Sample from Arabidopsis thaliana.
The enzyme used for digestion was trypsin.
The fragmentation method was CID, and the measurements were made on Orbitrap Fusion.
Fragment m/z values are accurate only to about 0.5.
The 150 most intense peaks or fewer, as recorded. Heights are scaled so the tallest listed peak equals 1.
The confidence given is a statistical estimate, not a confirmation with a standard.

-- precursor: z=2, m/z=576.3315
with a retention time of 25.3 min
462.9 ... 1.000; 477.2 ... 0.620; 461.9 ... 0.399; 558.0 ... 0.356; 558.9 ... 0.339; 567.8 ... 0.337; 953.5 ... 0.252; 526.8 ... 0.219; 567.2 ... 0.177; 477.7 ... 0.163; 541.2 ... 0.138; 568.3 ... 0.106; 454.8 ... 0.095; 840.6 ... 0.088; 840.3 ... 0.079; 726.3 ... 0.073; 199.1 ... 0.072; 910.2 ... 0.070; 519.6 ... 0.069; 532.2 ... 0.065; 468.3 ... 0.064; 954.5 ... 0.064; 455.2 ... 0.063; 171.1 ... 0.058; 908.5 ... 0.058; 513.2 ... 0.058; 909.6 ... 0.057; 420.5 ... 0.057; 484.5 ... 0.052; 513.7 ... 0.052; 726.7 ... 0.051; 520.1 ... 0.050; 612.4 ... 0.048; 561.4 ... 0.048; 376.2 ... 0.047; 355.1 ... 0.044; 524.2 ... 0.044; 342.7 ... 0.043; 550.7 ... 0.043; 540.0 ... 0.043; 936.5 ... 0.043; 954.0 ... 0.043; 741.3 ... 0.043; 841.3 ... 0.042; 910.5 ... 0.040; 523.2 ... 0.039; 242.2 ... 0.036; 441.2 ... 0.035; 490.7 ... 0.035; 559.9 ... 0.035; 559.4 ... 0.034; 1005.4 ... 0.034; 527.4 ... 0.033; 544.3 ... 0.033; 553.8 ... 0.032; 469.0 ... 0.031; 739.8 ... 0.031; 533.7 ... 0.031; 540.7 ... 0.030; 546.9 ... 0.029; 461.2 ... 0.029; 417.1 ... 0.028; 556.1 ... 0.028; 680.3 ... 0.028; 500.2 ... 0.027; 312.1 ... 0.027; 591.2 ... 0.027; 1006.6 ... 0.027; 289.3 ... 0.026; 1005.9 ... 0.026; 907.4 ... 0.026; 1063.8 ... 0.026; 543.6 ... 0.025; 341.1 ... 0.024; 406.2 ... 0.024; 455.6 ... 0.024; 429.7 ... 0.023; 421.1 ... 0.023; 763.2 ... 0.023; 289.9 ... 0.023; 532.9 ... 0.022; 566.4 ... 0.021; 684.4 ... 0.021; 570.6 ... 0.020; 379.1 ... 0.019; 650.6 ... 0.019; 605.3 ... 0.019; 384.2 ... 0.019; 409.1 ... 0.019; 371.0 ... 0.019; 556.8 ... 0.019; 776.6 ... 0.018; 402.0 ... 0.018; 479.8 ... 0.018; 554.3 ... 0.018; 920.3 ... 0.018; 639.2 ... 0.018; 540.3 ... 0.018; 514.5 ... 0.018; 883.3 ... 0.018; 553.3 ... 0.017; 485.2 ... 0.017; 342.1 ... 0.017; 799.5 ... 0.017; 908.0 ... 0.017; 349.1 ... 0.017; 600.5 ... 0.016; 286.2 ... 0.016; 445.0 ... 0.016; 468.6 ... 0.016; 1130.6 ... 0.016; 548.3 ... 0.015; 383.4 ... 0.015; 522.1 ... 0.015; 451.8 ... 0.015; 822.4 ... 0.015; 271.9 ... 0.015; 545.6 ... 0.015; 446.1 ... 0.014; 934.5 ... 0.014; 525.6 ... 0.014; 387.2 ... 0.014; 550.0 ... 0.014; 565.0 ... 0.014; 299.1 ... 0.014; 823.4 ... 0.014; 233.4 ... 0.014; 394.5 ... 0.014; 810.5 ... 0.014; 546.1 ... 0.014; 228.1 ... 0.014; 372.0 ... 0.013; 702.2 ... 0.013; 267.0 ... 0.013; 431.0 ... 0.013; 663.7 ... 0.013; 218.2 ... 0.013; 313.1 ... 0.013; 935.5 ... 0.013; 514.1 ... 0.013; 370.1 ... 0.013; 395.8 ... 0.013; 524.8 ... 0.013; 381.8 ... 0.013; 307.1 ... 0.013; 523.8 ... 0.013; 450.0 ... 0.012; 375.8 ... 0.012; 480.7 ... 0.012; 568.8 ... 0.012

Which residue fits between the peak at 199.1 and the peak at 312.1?
The distance between the peaks is 113.0, which fits the residue mass of leucine or isoleucine (L/I), 113.1.

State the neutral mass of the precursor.
1150.648 Da. Working: subtract the proton mass 1.00728 from the m/z, then multiply by 2.

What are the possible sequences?
- VVLNNVHSAAK (confidence 99%)

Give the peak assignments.
171.1: a(2); 199.1: b(2); 289.3: y(3); 312.1: b(3); 376.2: y(4); 477.2: y(9) 2+; 513.2: y(5); 523.2: b(5)-NH3; 526.8: y(10) 2+; 567.2: precursor-H2O 2+; 612.4: y(6); 726.3: y(7); 840.6: y(8); 936.5: y(9)-NH3; 953.5: y(9); 1005.4: b(10)

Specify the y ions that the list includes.
y3, y4, y5, y6, y7, y8, y9 and y10.

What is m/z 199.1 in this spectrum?
The peak at m/z 199.1 belongs to b(2), i.e. the first 2 residues (VV), charge 1+.

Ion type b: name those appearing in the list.
b2, b3 and b10.